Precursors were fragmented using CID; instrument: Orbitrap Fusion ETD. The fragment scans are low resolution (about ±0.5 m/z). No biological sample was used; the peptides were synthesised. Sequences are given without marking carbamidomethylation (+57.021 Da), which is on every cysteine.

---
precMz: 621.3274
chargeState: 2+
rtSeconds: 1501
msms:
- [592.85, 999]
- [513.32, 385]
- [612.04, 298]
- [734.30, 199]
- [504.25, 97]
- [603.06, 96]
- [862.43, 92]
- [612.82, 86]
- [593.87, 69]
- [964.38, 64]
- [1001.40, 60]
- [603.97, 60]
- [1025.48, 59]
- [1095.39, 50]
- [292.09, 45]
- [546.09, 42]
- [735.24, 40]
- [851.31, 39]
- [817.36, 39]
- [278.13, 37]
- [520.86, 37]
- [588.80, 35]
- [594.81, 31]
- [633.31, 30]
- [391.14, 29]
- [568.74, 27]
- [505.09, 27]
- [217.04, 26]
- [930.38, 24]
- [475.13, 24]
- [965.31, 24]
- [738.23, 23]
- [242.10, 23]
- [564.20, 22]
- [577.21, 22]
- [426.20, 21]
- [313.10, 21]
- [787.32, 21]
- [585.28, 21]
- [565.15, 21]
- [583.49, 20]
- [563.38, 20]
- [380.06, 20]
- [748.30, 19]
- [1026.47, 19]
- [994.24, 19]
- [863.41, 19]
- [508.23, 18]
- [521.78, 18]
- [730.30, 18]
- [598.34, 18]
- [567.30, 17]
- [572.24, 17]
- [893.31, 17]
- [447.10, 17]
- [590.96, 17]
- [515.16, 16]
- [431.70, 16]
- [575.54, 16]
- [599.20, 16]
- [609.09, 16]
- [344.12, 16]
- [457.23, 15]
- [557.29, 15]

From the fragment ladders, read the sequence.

Given a precursor m/z of 621.3274 and a charge of 2+, the neutral mass equals 1240.640 Da.

y fragments, read from the C-terminus, starting with one water and one proton (19.018):
y2 278.13: +259.11 = possibly C(+57.02) + V, or K/Q + M
y3 391.14: +113.01 = L/I
y4 504.25: +113.11 = L/I
y5 633.31: +129.06 = E
y6 734.30: +100.99 = T
y7 862.43: +128.13 = K/Q
y8 1025.48: +163.05 = Y
Delta (MH+ - last y): 216.17 = possibly D + T, or E + S

With a proton (1.007) as the starting point, the b ladder from the N-terminus reads:
b2 217.04: +216.03 = possibly D + T, or E + S
b 738.23: +521.19 = unidentified residues
b 851.31: +113.08 = L/I
b 964.38: +113.07 = L/I
b 1095.39: +131.01 = M
The last b ion falls 128.25 short of MH+ minus water, which corresponds to K/Q

Partial sequence: [gap 216.03]Y(K/Q)TELLM(K/Q). I and L are not distinguished.

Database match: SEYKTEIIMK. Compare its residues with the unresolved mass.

Gap 216.03 -> SE (216.075)
The peptide's calculated mass is 1240.637 Da.

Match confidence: firm, 99%
Fragment matches:
- 513.32: y8^2+
- 612.04: prec-H2O^2+
- 734.30: y6
- 504.25: y4
- 862.43: y7
- 964.38: b8
- 1025.48: y8
- 1095.39: b9
- 735.24: y6 13C
- 851.31: b7
- 278.13: y2
- 633.31: y5
- 391.14: y3
- 505.09: y4 13C
- 217.04: b2
- 965.31: b8 13C
- 738.23: b6
- 1026.47: y8 13C
- 863.41: y7 13C